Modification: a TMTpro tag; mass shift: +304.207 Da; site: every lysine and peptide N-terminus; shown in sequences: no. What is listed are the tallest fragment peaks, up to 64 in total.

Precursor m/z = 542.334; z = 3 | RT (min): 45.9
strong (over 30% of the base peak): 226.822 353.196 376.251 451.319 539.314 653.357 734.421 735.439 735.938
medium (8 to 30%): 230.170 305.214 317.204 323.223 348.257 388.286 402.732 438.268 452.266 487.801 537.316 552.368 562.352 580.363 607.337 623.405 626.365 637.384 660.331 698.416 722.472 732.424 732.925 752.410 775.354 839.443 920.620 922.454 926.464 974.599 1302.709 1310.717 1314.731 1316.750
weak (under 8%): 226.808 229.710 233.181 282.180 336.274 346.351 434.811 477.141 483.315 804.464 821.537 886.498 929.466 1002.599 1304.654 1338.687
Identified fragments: 305.214 cleaved tag, 353.196 b3^2, 402.732 b4^2, 451.319 y1, 452.266 b5^2, 537.316 b7^2, 552.368 y2, 623.405 y3, 722.472 y4, 804.464 b4, 821.537 y5, 886.498 b5-NH3, 920.620 y6, 974.599 a6, 1002.599 b6
Call: REDVVVATK
Estimated confidence: very strong
PTMs: only the fixed ones
Share of listed intensity explained: 27%
Cleavages seen: 6 of 8
Order not fixed by the main ion series: R1-D3

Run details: The peptides come from proteins digested with trypsin. Analysis was carried out on Orbitrap Fusion Lumos.